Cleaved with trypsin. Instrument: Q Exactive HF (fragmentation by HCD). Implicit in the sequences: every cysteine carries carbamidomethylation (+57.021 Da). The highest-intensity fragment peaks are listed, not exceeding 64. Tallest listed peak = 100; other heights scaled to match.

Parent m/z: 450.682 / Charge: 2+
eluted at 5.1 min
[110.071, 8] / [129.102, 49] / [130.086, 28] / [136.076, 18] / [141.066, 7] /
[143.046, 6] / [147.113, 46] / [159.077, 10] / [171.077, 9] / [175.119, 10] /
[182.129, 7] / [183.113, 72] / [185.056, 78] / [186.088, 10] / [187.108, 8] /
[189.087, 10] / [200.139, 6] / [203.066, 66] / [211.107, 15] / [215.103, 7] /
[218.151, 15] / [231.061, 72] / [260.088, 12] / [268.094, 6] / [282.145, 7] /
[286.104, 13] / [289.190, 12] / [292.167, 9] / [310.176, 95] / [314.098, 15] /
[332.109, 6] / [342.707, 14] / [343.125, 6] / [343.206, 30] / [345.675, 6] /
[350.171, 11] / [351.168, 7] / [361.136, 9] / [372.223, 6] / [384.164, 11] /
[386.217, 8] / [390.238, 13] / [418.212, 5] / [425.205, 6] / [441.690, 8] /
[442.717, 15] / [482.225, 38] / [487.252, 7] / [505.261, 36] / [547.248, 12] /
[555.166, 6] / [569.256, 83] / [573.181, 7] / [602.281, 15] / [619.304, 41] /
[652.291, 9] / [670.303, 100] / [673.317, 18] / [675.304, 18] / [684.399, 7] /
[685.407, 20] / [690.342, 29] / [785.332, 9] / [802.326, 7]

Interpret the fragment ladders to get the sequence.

The 2+ precursor ion, m/z 450.682, has neutral mass 899.349 Da.

Take water plus a proton (19.018) as the start and read the y series from the C-terminus:
y1 147.113: +128.095 = K
y2 310.176: +163.063 = Y
y3 425.205: +115.029 = D
y4 482.225: +57.020 = G
y5 569.256: +87.031 = S
y6 670.303: +101.047 = T
y7 785.332: +115.029 = D
Step from the last y ion to MH+: 115.02 = D

The b ladder begins at 1.007 (a proton) and is read from the N-terminus:
b2 231.061: +230.054 = a mass that would fit D + D
b3 332.109: +101.048 = T

Spectrum assigned to DDTSGDYK (calc. 899.351 Da).

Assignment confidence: 99%
Fragment annotation: 129.102 -> y1-H2O; 130.086 -> y1-NH3; 136.076 -> imm Y; 147.113 -> y1; 171.077 -> int. TS-H2O; 189.087 -> int. TS; 203.066 -> a2; 231.061 -> b2; 260.088 -> int. SGD; 292.167 -> y2-H2O; 310.176 -> y2; 314.098 -> b3-H2O; 332.109 -> b3; 361.136 -> int. DTSG; 384.164 -> y7-H2O++; 425.205 -> y3; 482.225 -> y4; 569.256 -> y5; 573.181 -> b6-H2O; 652.291 -> y6-H2O; 670.303 -> y6; 785.332 -> y7